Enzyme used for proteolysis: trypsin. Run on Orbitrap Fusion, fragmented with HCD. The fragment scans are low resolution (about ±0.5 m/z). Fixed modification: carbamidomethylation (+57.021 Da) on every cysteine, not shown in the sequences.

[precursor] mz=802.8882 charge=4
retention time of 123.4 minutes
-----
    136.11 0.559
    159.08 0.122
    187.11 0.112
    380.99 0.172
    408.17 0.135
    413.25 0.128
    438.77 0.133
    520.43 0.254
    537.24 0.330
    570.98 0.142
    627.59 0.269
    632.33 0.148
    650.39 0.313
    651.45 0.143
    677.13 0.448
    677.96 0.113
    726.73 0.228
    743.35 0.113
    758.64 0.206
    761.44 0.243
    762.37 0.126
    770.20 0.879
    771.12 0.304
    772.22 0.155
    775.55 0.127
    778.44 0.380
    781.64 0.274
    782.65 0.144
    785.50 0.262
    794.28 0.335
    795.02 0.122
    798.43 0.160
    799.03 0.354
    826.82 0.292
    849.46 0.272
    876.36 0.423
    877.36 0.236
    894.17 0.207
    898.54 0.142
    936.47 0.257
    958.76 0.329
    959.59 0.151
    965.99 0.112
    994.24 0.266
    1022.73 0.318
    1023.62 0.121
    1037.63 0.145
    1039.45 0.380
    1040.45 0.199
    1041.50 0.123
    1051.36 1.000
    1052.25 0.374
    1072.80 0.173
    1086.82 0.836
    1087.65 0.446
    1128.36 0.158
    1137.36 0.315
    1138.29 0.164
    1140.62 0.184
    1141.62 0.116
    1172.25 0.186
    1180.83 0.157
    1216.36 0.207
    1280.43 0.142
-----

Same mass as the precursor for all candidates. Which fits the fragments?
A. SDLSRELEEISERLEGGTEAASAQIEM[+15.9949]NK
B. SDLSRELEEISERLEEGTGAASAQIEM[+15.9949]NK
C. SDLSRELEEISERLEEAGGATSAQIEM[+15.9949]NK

It is C, SDLSRELEEISERLEEAGGATSAQIEM[+15.9949]NK. Series b and y, matched ions: 14 for A, 16 for B and 20 for C.

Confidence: 99%
Peak assignments: 408.17 y3, 537.24 y4, 632.33 y5-H2O, 650.39 y5, 651.45 y5 M+1, 758.64 b21^3, 778.44 y6, 798.43 precursor-H2O^4, 849.46 y7, 894.17 b15^2, 936.47 y8, 958.76 b16^2, 994.24 b17^2, 1022.73 b18^2, 1037.63 y9, 1051.36 b19^2, 1086.82 b20^2, 1137.36 b21^2, 1180.83 b22^2, 1216.36 b23^2, 1280.43 b24^2